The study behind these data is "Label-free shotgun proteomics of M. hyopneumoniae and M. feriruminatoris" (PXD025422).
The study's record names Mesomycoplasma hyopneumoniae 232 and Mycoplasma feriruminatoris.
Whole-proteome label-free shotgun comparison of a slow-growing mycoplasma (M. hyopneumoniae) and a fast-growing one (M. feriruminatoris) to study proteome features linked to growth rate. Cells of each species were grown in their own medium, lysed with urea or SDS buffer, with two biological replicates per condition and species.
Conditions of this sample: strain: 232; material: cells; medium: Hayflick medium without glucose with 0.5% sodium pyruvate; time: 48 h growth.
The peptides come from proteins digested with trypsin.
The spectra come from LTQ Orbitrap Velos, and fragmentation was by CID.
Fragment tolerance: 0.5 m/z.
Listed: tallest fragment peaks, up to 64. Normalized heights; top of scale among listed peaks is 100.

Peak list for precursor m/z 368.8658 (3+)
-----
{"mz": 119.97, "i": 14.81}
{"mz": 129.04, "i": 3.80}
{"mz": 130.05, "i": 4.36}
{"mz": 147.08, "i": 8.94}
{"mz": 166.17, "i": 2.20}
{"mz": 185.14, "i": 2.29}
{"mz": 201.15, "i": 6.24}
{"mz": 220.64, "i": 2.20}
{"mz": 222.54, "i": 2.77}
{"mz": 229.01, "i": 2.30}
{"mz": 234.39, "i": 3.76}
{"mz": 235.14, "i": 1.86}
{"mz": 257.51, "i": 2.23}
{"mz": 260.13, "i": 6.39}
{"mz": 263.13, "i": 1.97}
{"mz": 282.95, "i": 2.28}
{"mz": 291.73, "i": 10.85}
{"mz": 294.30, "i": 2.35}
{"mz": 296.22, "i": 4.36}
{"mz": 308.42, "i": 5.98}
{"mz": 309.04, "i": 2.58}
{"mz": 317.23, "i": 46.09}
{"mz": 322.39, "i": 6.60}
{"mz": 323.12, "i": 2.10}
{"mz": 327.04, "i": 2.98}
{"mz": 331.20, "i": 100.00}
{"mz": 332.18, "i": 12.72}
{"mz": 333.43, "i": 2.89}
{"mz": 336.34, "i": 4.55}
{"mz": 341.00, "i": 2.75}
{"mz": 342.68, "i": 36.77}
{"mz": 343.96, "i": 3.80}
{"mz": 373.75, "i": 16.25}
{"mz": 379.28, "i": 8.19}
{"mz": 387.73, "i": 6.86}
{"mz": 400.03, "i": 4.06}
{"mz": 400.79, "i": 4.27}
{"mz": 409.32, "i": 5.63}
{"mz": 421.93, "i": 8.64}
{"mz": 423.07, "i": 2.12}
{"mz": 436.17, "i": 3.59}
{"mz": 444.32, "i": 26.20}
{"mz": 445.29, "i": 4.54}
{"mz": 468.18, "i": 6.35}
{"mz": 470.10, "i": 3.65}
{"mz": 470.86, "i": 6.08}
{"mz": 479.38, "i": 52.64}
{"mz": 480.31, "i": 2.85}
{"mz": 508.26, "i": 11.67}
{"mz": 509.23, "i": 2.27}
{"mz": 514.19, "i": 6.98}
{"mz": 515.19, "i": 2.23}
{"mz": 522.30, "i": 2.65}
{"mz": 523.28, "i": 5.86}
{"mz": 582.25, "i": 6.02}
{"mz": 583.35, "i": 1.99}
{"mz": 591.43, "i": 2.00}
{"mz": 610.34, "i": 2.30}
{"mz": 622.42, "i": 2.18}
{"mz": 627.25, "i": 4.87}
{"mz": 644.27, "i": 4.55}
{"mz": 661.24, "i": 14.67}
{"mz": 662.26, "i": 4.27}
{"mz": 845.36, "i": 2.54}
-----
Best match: FDHNFLALK, 0.99
Elemental formula: C53H77N13O13 | Backbone bonds with an ion: 7 of 8 | Protein: Inositol 2-dehydrogenase (mhp150, Q601Q1) | Protein's organism: Mesomycoplasma hyopneumoniae | Neutral mass: 1103.576 Da
Ion assignments: y(1) at 147.08; y(2) at 260.13; y(3) at 331.20; y(4) at 444.32; y(5) at 591.43; y(5)++ at 296.22; y(7)++ at 421.93; y(8)++ at 479.38; b(2) at 263.13; b(4) at 514.19; b(5) at 661.24; b(6)++ at 387.73; b(7) at 845.36; y(1)-H2O at 129.04; y(1)-NH3 at 130.05; a(2) at 235.14; imm. F at 119.97; y(4) isotope at 445.29; b(4) isotope at 515.19; b(5) isotope at 662.26